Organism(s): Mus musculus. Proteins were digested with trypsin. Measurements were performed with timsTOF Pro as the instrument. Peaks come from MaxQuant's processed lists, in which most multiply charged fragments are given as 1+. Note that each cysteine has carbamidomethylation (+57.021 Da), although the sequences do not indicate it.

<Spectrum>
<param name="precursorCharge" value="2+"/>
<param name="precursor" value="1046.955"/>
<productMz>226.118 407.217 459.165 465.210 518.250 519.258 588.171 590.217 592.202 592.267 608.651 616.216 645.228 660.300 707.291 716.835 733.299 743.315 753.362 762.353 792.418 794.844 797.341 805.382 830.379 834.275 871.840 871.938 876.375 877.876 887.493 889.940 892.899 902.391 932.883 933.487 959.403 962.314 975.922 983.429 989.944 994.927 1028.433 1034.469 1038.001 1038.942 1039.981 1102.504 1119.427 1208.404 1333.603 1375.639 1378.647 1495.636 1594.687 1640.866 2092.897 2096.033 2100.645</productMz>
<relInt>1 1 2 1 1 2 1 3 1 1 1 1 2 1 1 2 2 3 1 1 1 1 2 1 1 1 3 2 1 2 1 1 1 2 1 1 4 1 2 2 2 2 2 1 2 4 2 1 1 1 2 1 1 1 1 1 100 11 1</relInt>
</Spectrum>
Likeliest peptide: DLDDMEDENEQLKQENK (very likely)
Mods: none; Formula: C83H133N23O38S; Intensity explained: 5%; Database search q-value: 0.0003; Species: Mus musculus; Observed mass: 2091.895 Da; Order not fixed by the main ion series: D1-L2, E6-D7, E8-E10, Q11-K13, Q14-K17
Peak labels:
459.17,b_4
518.25,y_4
590.22,b_5
834.28,b_7
887.49,y_7
932.88,y_15^2